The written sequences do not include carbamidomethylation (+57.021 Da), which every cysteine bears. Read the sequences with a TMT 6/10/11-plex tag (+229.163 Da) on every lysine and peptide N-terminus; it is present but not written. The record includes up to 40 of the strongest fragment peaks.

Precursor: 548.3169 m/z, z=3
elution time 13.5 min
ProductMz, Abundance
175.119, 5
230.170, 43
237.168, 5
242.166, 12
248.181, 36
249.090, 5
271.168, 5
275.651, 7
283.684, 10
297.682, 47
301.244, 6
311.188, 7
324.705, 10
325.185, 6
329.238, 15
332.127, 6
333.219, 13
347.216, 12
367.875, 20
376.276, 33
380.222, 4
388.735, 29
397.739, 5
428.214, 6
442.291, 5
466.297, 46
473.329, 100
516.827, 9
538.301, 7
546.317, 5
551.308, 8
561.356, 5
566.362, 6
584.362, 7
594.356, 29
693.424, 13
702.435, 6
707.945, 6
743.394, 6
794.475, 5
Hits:
#1 VHQVTM[+15.9949]TQPK (firm, 99%)
Modifications: oxidation on M6; Chemical formula: C66[13C]8H125N17[15N]2O20S; Precursor error: +0.6 ppm; Matched intensity: 68%; Backbone bonds with an ion: 8 of 9; Precursor neutral mass: 1641.929 Da; Order not shown by the fragments: T7-Q8
Peak labels: y2 (473.329), b3(2+) (297.682), b2 (466.297), cleaved tag (230.170), y1 (376.276), b5-18(2+) (388.735), b3 (594.356), b1 (329.238), b4 (693.424), b4(2+) (347.216), y3-17 (584.362), y4 (702.435), a3 (566.362), a1 (301.244), b5 (794.475), y2(2+) (237.168), internal TM[+15.9949] (249.090), b5(2+) (397.739)

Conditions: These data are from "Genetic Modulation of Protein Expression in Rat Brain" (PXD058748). The sample comes from Rattus norvegicus. Conditions of this sample: material: whole brain. Proteins were digested with trypsin. Instrument = Orbitrap Fusion; fragmentation = HCD.